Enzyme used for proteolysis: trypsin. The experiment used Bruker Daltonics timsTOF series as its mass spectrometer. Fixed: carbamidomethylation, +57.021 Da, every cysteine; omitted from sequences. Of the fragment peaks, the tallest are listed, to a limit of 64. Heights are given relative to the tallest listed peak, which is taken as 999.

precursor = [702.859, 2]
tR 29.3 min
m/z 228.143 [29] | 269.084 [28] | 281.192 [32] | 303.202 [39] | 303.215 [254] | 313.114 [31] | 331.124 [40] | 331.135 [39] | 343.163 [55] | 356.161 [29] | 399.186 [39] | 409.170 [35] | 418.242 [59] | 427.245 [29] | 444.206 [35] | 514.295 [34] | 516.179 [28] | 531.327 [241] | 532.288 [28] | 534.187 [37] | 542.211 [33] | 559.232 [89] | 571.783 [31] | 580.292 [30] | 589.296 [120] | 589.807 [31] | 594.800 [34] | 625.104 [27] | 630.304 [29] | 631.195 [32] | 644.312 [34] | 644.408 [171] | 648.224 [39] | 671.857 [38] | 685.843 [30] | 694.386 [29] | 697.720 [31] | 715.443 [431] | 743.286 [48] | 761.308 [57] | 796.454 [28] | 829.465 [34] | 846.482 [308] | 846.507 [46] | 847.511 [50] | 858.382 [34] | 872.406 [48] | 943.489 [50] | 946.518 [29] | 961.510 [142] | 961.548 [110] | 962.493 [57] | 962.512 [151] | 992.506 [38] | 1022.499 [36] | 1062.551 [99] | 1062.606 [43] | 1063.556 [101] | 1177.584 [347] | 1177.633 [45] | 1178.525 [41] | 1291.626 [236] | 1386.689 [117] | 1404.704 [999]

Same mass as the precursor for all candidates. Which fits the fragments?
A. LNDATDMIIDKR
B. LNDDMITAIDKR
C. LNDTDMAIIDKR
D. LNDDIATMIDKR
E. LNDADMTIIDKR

The answer is C.

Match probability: 0.99
Annotated peaks:
303.215  y2
313.114  int(NDT-H2O)
331.124  int(NDT)
343.163  b3
418.242  y3
444.206  b4
514.295  y4-NH3
531.327  y4
542.211  b5-NH3
559.232  b5
580.292  y10-H2O^2+
589.296  y10^2+
644.408  y5
715.443  y6
761.308  b7
829.465  y7-NH3
846.482  y7
943.489  y8-H2O
961.510  y8
962.512  y8 M+1
1062.551  y9
1063.556  y9 M+1
1177.584  y10
1291.626  y11
1404.704  precursor